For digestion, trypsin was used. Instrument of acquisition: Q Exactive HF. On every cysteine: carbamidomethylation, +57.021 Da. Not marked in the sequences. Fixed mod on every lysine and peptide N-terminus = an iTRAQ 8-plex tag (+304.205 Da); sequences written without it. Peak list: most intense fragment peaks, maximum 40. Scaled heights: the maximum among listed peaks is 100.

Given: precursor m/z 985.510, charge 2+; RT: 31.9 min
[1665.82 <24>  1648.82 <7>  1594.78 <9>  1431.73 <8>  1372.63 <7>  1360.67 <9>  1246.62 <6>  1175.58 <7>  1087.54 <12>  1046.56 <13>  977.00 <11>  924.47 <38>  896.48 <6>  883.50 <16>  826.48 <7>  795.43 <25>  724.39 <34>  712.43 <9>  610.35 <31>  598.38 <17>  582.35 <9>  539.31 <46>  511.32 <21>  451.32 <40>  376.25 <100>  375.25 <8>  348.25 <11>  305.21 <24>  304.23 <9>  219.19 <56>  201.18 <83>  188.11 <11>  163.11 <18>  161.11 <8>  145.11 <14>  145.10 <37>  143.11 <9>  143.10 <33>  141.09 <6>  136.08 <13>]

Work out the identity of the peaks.
451.32: y1 +K, 598.38: y2 +F, 712.43: y3 +N, 826.48: y4 +N, 883.50: y5 +G, 1046.56: y6 +Y, 1175.58: y7 +E, 1246.62: y8 +A, 1360.67: y9 +N, 1431.73: y10 +A, 1594.78: y11 +Y, 376.25: b1 +A, 539.31: b2 +Y, 610.35: b3 +A, 724.39: b4 +N, 795.43: b5 +A, 924.47: b6 +E, 1087.54: b7 +Y, 1372.63: b10 +GNN, 348.25: a1, 511.32: a2, 582.35: a3, 977.00: parent-NH3(2+), 136.08: imm. Y, 305.21: cleaved tag

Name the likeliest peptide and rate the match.
AYANAEYGNNFK
P(correct): 99%
Runners-up: none found

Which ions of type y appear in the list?
y1, y2, y3, y4, y5, y6, y7, y8, y9, y10 and y11.

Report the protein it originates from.
Beta-1,3-glucan binding protein (C7M84_011250, A0A423T1V1), residues 1363 to 1374.

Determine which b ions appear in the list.
b1, b2, b3, b4, b5, b6, b7 and b10.

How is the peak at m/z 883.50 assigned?
The identity of the m/z 883.50 peak is y5: the last 5 residues (GNNFK), charge 1+.